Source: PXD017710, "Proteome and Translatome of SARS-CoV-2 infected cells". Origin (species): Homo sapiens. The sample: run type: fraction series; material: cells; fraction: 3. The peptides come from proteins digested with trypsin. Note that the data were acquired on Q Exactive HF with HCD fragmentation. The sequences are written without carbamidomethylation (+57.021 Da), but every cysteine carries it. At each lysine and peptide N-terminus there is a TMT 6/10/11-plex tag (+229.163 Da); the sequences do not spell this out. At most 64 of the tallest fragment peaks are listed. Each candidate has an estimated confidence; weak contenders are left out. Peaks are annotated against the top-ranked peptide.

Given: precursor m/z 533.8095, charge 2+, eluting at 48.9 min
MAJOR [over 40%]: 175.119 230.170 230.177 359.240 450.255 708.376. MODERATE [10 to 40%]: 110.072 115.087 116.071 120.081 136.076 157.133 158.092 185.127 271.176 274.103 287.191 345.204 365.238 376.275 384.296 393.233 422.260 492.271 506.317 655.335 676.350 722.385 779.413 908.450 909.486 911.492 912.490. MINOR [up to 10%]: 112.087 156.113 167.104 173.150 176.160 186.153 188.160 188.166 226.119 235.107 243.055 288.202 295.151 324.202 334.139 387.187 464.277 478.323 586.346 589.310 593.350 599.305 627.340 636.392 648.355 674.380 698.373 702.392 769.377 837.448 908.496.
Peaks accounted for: y1 +R = 175.119, y2 +L = 288.202, y3 +A = 359.240, y6 +ISD = 674.380, b1 +Y = 393.233, b2 +I = 506.317, b3 +S = 593.350, b4 +D = 708.376, b5 +A = 779.413, y1-NH3 = 158.092, y2-NH3 = 271.176, a1 = 365.238, a2 = 478.323, internal-SDA = 274.103, internal-ISDA = 387.187, immonium R-NH3 = 112.087, immonium Y = 136.076, tag ion = 230.170
Proposed peptide: YISDALR (95%)
Precursor error: +2.2 ppm; Bonds covered: 6 of 6; Order not shown by the fragments: none